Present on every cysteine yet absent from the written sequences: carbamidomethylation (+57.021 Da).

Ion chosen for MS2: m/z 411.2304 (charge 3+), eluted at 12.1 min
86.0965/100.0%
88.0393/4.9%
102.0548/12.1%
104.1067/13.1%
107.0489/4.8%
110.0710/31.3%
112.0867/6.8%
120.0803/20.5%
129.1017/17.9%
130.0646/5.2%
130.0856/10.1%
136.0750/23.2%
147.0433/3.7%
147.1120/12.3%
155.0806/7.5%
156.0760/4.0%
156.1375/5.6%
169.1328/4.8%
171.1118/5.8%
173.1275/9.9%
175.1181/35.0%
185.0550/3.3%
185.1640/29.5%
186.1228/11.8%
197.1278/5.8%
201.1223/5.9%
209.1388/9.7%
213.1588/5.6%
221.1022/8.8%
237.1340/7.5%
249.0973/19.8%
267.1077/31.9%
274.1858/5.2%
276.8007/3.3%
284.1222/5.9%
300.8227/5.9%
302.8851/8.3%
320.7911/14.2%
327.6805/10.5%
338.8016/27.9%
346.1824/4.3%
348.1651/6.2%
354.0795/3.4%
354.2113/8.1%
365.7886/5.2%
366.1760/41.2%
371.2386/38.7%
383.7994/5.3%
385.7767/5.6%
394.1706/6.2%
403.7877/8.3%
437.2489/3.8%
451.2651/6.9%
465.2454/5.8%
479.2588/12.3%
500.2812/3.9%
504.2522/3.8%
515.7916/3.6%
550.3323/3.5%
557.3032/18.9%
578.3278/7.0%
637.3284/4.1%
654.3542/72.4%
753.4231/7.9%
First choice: LVEHVPGQ[+0.9840]PVR
Probability: 99%
Mods: deamidation on Q8; Elemental formula: C55H90N16O16; Calculated mass: 1230.6721 Da; Backbone bonds with an ion: 8 of 10; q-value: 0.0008; Protein match: Laminin subunit alpha-2 (Lama2, Q60675); Residues: 65-75; Species: Mus musculus; Measured neutral mass: 1230.669 Da
Assigned peaks: y1 = 175.1181, y2 = 274.1858, y3 = 371.2386, y3++ = 186.1228, y4 = 500.2812, y5 = 557.3032, y6 = 654.3542, y6++ = 327.6805, y7 = 753.4231, b2 = 213.1588, b4 = 479.2588, b5 = 578.3278, y3-NH3 = 354.2113, y6-NH3 = 637.3284, a2 = 185.1640, a4 = 451.2651, a5 = 550.3323, int PG = 155.0806, int VP-CO = 169.1328, int VP = 197.1278, int HV-CO = 209.1388, int HV = 237.1340, int EH-H2O = 249.0973, int EH = 267.1077, int PGQ[+0.9840] = 284.1222, int VEH-H2O = 348.1651, int VEH = 366.1760, int VEHV = 465.2454, immonium L/I = 86.0965, immonium E = 102.0548, immonium H = 110.0710, immonium R-NH3 = 112.0867

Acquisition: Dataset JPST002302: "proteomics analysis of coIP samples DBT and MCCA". The sample was taken from Mus musculus. Recorded for this sample: treatment: anti-DBT antibody pull-down. Peptides were produced with trypsin as the protease. The fragmentation method was HCD, and the measurements were made on Q Exactive.